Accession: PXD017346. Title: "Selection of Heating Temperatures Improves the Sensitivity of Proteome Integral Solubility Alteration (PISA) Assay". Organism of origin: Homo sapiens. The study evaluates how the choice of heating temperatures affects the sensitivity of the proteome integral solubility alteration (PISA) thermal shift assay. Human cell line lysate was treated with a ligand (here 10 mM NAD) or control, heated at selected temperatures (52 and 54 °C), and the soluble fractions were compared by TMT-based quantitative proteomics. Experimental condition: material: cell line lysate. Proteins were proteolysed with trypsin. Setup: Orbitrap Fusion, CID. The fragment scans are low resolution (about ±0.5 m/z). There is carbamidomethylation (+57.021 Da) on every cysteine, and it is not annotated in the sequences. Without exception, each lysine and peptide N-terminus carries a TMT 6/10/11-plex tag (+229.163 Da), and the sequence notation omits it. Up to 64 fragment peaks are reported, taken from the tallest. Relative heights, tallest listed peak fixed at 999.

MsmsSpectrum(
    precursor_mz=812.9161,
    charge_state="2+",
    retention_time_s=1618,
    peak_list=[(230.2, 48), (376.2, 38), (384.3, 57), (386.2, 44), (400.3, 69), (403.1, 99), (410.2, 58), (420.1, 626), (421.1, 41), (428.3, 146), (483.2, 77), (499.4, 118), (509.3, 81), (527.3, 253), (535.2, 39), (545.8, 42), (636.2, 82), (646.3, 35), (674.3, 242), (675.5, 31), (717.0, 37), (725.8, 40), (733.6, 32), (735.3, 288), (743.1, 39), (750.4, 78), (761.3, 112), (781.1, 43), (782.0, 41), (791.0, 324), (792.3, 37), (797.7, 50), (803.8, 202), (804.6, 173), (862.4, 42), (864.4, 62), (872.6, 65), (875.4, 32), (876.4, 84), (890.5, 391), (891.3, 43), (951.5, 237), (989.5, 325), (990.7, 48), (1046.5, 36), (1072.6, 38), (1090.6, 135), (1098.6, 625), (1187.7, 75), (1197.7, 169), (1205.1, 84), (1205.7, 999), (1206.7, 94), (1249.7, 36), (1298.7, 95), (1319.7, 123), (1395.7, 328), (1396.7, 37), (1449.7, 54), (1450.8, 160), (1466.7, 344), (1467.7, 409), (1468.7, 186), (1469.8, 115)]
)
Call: PTVFSEVTDNMR
Match confidence: very high, 99%
Modified residues: only the fixed ones
Chemical formula: C67[13C]4H114N17[15N]O23S
Explained intensity: 68%
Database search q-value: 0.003
Protein's organism: Homo sapiens
Order not fixed by the main ion series: none
Explained peaks: [(400.3, "a2"), (403.1, "y3-NH3"), (410.2, "b2-H2O"), (420.1, "y3"), (421.1, "y3 iso1"), (428.3, "b2"), (499.4, "a3"), (509.3, "b3-H2O"), (527.3, "b3"), (535.2, "y4"), (636.2, "y5"), (674.3, "b4"), (675.5, "b4 iso1"), (733.6, "a5"), (735.3, "y6"), (761.3, "b5"), (803.8, "parent-H2O++"), (862.4, "a6"), (864.4, "y7"), (872.6, "b6-H2O"), (890.5, "b6"), (891.3, "b6 iso1"), (951.5, "y8"), (989.5, "b7"), (990.7, "b7 iso1"), (1072.6, "b8-H2O"), (1090.6, "b8"), (1098.6, "y9"), (1187.7, "b9-H2O"), (1197.7, "y10"), (1205.7, "b9"), (1206.7, "b9 iso1"), (1298.7, "y11"), (1319.7, "b10"), (1450.8, "b11")]